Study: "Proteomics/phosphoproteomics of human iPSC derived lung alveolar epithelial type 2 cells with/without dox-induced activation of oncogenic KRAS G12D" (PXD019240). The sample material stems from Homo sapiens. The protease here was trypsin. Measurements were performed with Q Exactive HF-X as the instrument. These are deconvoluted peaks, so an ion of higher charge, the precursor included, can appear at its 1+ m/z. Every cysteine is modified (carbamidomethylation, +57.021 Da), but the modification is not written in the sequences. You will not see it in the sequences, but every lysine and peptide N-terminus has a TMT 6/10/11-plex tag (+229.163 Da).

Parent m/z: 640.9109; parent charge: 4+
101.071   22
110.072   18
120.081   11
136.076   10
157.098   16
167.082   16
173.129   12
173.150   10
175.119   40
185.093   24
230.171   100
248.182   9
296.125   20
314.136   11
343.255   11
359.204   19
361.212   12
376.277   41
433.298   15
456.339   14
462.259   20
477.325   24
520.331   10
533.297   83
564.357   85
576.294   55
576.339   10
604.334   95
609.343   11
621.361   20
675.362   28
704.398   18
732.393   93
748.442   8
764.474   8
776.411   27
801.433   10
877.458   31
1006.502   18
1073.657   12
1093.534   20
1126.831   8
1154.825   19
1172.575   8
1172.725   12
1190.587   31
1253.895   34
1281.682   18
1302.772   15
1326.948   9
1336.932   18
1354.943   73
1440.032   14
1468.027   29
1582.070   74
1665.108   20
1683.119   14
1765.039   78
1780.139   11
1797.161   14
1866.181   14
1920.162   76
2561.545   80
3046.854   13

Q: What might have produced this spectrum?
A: KKPIVTINTNSISTK [99%]

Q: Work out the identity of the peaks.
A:
y1 +K	376.277
y2 +T	477.325
y3 +S	564.357
y5 +SI	764.474
b4	1154.825
b5 +V	1253.895
b6 +T	1354.943
b7 +I	1468.027
b8 +N	1582.070
b9 +T	1683.119
b10 +N	1797.161
b6-H2O	1336.932
b9-H2O	1665.108
b10-NH3	1780.139
b11-H2O	1866.181
a4	1126.831
a6	1326.948
a7	1440.032
intact tag	230.171

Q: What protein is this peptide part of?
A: Zinc finger MYM-type protein 4 (ZMYM4, Q5VZL5), residues 429 to 443.